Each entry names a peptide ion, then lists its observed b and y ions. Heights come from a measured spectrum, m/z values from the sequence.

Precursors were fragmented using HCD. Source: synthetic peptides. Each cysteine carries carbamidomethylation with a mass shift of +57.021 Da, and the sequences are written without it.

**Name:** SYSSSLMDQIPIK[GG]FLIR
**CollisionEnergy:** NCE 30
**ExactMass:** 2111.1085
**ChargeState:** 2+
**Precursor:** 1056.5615
|Peak m/z|norm. int.|assignment|
|:-:|:-:|:-:|
|175.119|40|y(1)|
|251.103|50|b(2)|
|288.203|30|y(2)|
|338.135|20|b(3)|
|401.287|40|y(3)|
|512.199|20|b(5)|
|548.355|60|y(4)|
|625.283|40|b(6)|
|756.323|30|b(7)|
|790.493|70|y(5)|
|871.350|30|b(8)|
|999.409|30|b(9)|
|1000.630|999|y(7)|
|1112.493|50|b(10)|
|1113.714|140|y(8)|
|1241.773|120|y(9)|
|1356.800|190|y(10)|
|1487.840|160|y(11)|
|1600.924|50|y(12)|
|1687.956|20|y(13)|

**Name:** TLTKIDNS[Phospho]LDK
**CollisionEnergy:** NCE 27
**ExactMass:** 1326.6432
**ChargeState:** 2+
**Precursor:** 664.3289
|Peak m/z|norm. int.|assignment|
|:-:|:-:|:-:|
|147.113|370|y(1)|
|215.139|649|b(2)|
|262.140|340|y(2)|
|316.187|270|b(3)|
|375.224|190|y(3)|
|444.282|70|b(4)|
|506.739|110|y(8)²⁺|
|557.263|999|y(9)²⁺|
|557.366|360|b(5)|
|613.805|100|y(10)²⁺|
|656.265|270|y(5)|
|672.393|350|b(6)|
|771.292|390|y(6)|
|884.376|599|y(7)|
|1012.471|270|y(8)|
|1113.519|589|y(9)|
|1181.545|180|b(10)|

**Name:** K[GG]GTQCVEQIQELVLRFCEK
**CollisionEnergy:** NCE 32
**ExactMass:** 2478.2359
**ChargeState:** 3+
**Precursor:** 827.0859
|Peak m/z|norm. int.|assignment|
|:-:|:-:|:-:|
|147.113|599|y(1)|
|300.167|639|b(2)|
|401.214|220|b(3)|
|436.186|170|y(3)|
|523.240|210|b(8)²⁺|
|529.273|210|b(4)|
|532.800|180|y(8)²⁺|
|583.254|390|y(4)|
|597.321|350|y(9)²⁺|
|661.350|330|y(10)²⁺|
|689.304|240|b(5)|
|739.356|440|y(5)|
|788.372|539|b(6)|
|846.443|250|y(13)²⁺|
|852.440|639|y(6)|
|895.977|330|y(14)²⁺|
|917.415|340|b(7)|
|951.508|849|y(7)|
|975.992|270|y(15)²⁺|
|1045.473|480|b(8)|
|1064.592|759|y(8)|
|1090.546|220|y(17)²⁺|
|1119.056|390|y(18)²⁺|
|1158.557|390|b(9)|
|1193.635|999|y(9)|
|1321.693|979|y(10)|
|1434.777|290|y(11)|

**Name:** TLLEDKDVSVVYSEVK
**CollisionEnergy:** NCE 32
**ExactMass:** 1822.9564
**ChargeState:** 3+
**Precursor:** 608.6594
|Peak m/z|norm. int.|assignment|
|:-:|:-:|:-:|
|147.113|180|y(1)|
|215.139|749|b(2)|
|246.181|330|y(2)|
|313.163|20|y(5)²⁺|
|328.223|80|b(3)|
|362.697|30|y(6)²⁺|
|375.224|60|y(3)|
|408.211|10|b(7)²⁺|
|457.266|30|b(4)|
|457.745|10|b(8)²⁺|
|462.256|410|y(4)|
|501.261|20|b(9)²⁺|
|572.293|40|b(5)|
|625.319|999|y(5)|
|626.843|100|y(11)²⁺|
|684.356|210|y(12)²⁺|
|724.388|849|y(6)|
|725.377|230|b(13)²⁺|
|748.878|140|y(13)²⁺|
|805.420|819|y(14)²⁺|
|815.415|210|b(7)|
|823.456|230|y(7)|
|861.962|40|y(15)²⁺|
|910.488|440|y(8)|
|914.483|110|b(8)|
|1001.515|200|b(9)|
|1009.556|140|y(9)|
|1100.583|90|b(10)|
|1124.583|240|y(10)|
|1252.678|20|y(11)|
|1367.705|40|y(12)|

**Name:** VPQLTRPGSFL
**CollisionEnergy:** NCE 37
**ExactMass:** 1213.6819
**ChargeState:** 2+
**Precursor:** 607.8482
|Peak m/z|norm. int.|assignment|
|:-:|:-:|:-:|
|132.102|50|y(1)|
|197.128|100|b(2)|
|279.170|50|y(2)|
|325.187|40|b(3)|
|438.271|20|b(4)|
|520.277|170|y(5)|
|558.314|310|y(10)²⁺|
|676.378|90|y(6)|
|695.420|30|b(6)|
|777.425|559|y(7)|
|890.509|999|y(8)|
|936.526|20|b(9)|
|1018.568|839|y(9)|
|1115.621|180|y(10)|

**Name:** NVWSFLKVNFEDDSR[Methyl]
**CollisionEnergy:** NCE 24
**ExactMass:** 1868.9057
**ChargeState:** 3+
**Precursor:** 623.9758
|Peak m/z|norm. int.|assignment|
|:-:|:-:|:-:|
|214.119|210|b(2)|
|276.167|60|y(2)|
|391.194|20|y(3)|
|400.198|60|b(3)|
|487.230|10|b(4)|
|506.221|30|y(4)|
|562.273|40|y(9)²⁺|
|618.815|60|y(10)²⁺|
|635.263|30|y(5)|
|692.349|90|y(11)²⁺|
|735.865|320|y(12)²⁺|
|782.332|20|y(6)|
|828.904|999|y(13)²⁺|
|875.477|10|b(7)|
|896.374|40|y(7)|
|995.443|30|y(8)|
|1123.538|10|y(9)|

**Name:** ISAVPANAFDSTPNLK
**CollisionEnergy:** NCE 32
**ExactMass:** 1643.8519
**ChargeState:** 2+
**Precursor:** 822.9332
|Peak m/z|norm. int.|assignment|
|:-:|:-:|:-:|
|147.113|20|y(1)|
|201.123|80|b(2)|
|260.197|20|y(2)|
|272.160|360|b(3)|
|371.229|80|b(4)|
|471.293|260|y(4)|
|572.340|50|y(5)|
|637.822|310|y(12)²⁺|
|659.372|140|y(6)|
|687.357|40|y(13)²⁺|
|774.399|120|y(7)|
|921.468|150|y(8)|
|992.505|80|y(9)|
|1106.548|110|y(10)|
|1177.585|100|y(11)|
|1274.638|999|y(12)|
|1373.706|10|y(13)|
|1444.743|10|y(14)|

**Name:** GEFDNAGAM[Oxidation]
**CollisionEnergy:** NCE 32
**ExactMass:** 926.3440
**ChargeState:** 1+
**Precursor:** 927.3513
|Peak m/z|norm. int.|assignment|
|:-:|:-:|:-:|
|166.053|999|y(1)|
|187.071|280|b(2)|
|237.090|490|y(2)|
|294.112|350|y(3)|
|334.140|110|b(3)|
|365.149|480|y(4)|
|449.167|150|b(4)|
|479.192|70|y(5)|
|563.210|50|b(5)|
|634.247|200|b(6)|

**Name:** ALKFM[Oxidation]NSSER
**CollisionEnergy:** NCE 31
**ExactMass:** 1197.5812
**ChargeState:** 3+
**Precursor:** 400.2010
|Peak m/z|norm. int.|assignment|
|:-:|:-:|:-:|
|175.119|593|y(1)|
|185.128|176|b(2)|
|304.162|274|y(2)|
|313.223|44|b(3)|
|391.194|933|y(3)|
|443.690|66|y(7)²⁺|
|460.292|143|b(4)|
|478.226|615|y(4)|
|507.737|999|y(8)²⁺|
|564.279|263|y(9)²⁺|
|592.269|626|y(5)|
|607.327|66|b(5)|
|739.304|318|y(6)|
|886.372|593|y(7)|

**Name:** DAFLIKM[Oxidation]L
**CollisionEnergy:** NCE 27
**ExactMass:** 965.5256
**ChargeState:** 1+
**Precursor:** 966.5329
|Peak m/z|norm. int.|assignment|
|:-:|:-:|:-:|
|279.137|130|y(2)|
|334.140|709|b(3)|
|407.232|669|y(3)|
|447.224|999|b(4)|
|520.316|250|y(4)|
|560.308|410|b(5)|
|633.400|90|y(5)|
|688.403|60|b(6)|
|780.469|70|y(6)|
|835.438|220|b(7)|
|851.506|50|y(7)|

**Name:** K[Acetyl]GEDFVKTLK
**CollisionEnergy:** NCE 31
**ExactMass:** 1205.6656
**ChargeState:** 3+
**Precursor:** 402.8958
|Peak m/z|norm. int.|assignment|
|:-:|:-:|:-:|
|147.113|829|y(1)|
|228.134|400|b(2)|
|245.173|20|y(4)²⁺|
|260.197|380|y(2)|
|294.708|30|y(5)²⁺|
|357.177|350|b(3)|
|361.245|809|y(3)|
|368.242|270|y(6)²⁺|
|425.755|340|y(7)²⁺|
|472.204|829|b(4)|
|474.245|120|b(8)²⁺|
|489.340|999|y(4)|
|490.277|110|y(8)²⁺|
|518.787|579|y(9)²⁺|
|588.408|559|y(5)|
|619.272|230|b(5)|
|718.341|90|b(6)|
|735.476|250|y(6)|
|846.436|50|b(7)|
|850.503|500|y(7)|
|947.483|60|b(8)|

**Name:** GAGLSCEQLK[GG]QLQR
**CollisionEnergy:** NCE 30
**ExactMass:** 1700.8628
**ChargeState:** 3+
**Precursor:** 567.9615
|Peak m/z|norm. int.|assignment|
|:-:|:-:|:-:|
|129.066|330|b(2)|
|175.119|280|y(1)|
|186.087|310|b(3)|
|299.171|90|b(4)|
|303.178|320|y(2)|
|386.203|30|b(5)|
|393.733|170|y(5)²⁺|
|416.262|360|y(3)|
|450.275|100|y(6)²⁺|
|514.304|40|y(7)²⁺|
|544.320|799|y(4)|
|578.825|90|y(8)²⁺|
|658.841|250|y(9)²⁺|
|675.277|50|b(7)|
|702.357|999|y(10)²⁺|
|758.899|110|y(11)²⁺|
|764.383|10|b(13)²⁺|
|786.458|559|y(5)|
|787.409|480|y(12)²⁺|
|803.335|20|b(8)|
|899.542|300|y(6)|
|916.419|30|b(9)|
|1027.601|200|y(7)|
|1156.643|140|y(8)|
|1158.557|30|b(10)|
|1316.674|30|y(9)|
|1399.700|10|b(12)|
|1403.706|20|y(10)|

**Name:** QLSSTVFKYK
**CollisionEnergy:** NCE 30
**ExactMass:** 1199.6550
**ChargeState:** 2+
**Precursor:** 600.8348
|Peak m/z|norm. int.|assignment|
|:-:|:-:|:-:|
|147.113|180|y(1)|
|242.150|200|b(2)|
|310.176|300|y(2)|
|329.182|60|b(3)|
|393.231|20|y(6)²⁺|
|436.747|100|y(7)²⁺|
|438.271|190|y(3)|
|480.263|150|y(8)²⁺|
|527.782|30|b(9)²⁺|
|536.805|60|y(9)²⁺|
|585.340|420|y(4)|
|684.408|230|y(5)|
|785.456|210|y(6)|
|872.488|230|y(7)|
|959.520|999|y(8)|
|1054.557|20|b(9)|
|1072.604|100|y(9)|